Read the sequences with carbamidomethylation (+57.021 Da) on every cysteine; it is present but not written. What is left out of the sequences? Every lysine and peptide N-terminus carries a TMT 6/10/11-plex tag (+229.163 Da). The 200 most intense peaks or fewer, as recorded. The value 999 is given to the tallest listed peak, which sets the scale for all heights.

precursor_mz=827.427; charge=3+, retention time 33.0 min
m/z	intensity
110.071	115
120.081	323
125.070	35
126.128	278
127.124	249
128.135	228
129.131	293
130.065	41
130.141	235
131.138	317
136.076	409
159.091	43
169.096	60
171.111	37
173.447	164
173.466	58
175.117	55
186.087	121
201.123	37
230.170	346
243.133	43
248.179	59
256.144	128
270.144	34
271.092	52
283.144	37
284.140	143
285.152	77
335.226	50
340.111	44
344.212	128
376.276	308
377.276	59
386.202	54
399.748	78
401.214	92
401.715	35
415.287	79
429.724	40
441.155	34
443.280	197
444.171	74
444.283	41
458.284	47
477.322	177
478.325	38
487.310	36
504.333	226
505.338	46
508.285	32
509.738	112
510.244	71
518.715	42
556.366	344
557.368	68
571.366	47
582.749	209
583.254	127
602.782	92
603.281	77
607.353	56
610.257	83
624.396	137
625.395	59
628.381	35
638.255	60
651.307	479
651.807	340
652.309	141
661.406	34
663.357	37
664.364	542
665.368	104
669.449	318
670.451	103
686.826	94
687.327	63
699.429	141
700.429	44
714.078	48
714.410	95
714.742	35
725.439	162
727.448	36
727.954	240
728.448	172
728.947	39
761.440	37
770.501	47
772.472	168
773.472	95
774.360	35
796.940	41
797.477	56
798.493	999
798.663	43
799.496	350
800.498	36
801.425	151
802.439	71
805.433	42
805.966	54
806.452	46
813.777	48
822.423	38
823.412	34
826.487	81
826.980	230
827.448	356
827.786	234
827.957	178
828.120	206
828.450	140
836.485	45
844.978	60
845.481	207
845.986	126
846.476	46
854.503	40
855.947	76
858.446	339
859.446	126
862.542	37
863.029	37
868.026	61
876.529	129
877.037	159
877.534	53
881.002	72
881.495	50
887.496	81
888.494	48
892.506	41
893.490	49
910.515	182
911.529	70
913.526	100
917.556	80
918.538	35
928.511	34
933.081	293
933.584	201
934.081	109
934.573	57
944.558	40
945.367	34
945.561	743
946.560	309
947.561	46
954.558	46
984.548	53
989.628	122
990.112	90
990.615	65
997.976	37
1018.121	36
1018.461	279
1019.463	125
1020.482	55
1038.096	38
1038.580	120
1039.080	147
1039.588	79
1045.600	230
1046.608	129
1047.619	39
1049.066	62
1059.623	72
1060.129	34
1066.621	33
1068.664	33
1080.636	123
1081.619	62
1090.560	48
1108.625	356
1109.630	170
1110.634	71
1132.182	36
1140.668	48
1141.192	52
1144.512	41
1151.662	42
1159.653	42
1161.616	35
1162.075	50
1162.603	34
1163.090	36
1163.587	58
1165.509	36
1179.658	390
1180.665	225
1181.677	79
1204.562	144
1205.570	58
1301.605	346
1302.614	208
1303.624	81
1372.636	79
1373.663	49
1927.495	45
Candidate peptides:
1. NVLLEFYAPWCGHCQK (confidence 0.50)
2. NVLIEFYAPWCGHCQK (confidence 0.50)
Marked peaks (best match):
m/z 798.49: b5+
m/z 945.56: b6+
m/z 664.36: y3+
m/z 651.31: y8++
m/z 136.08: immonium Y
m/z 1179.66: b8+
m/z 1108.63: b7+
m/z 799.50: b5+ iso1
m/z 230.17: tag ion
m/z 1301.61: y8+
m/z 556.37: b3+
m/z 651.81: y8++ iso1
m/z 858.45: y5+
m/z 120.08: immonium F
m/z 669.45: b4+
m/z 131.14: reporter
m/z 946.56: b6+ iso1
m/z 376.28: y1+
m/z 129.13: reporter
m/z 126.13: reporter
m/z 127.12: reporter
m/z 130.14: reporter
m/z 128.14: reporter
m/z 504.33: y2+
m/z 1180.67: b8+ iso1
m/z 1302.61: y8+ iso1
m/z 443.28: b2+
m/z 1109.63: b7+ iso1
m/z 801.43: y4+
m/z 1204.56: y7+
m/z 284.14: internal PW
m/z 652.31: y8++ iso2
m/z 344.21: b1+
m/z 256.14: internal PW-CO
m/z 859.45: y5+ iso1
m/z 110.07: immonium H
m/z 509.74: y6++
m/z 665.37: y3+ iso1
m/z 670.45: b4+ iso1
m/z 686.83: y9++
m/z 602.78: y7++
m/z 401.21: y4++
m/z 1303.62: y8+ iso2
m/z 415.29: a2+
m/z 1372.64: y9+
m/z 1181.68: b8+ iso2
m/z 603.28: y7++ iso1
m/z 444.17: internal PWC
m/z 510.24: y6++ iso1
m/z 1110.63: b7+ iso2
m/z 557.37: b3+ iso1
m/z 687.33: y9++ iso1
m/z 169.10: internal AP
m/z 377.28: y1+ iso1
m/z 1205.57: y7+ iso1
m/z 770.50: a5+
m/z 947.56: b6+ iso2
m/z 505.34: y2+ iso1
m/z 243.13: internal LE
m/z 159.09: immonium W
m/z 1151.66: a8+
m/z 444.28: b2+ iso1
m/z 429.72: y5++
m/z 800.50: b5+ iso2
m/z 487.31: y2-NH3+
m/z 401.72: y4++ iso1

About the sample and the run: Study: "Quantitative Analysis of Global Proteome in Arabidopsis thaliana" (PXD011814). The biological source of the sample is Arabidopsis thaliana. The sample: material: seedling. Digestion was done with trypsin. Spectra from Q Exactive, fragmentation method HCD.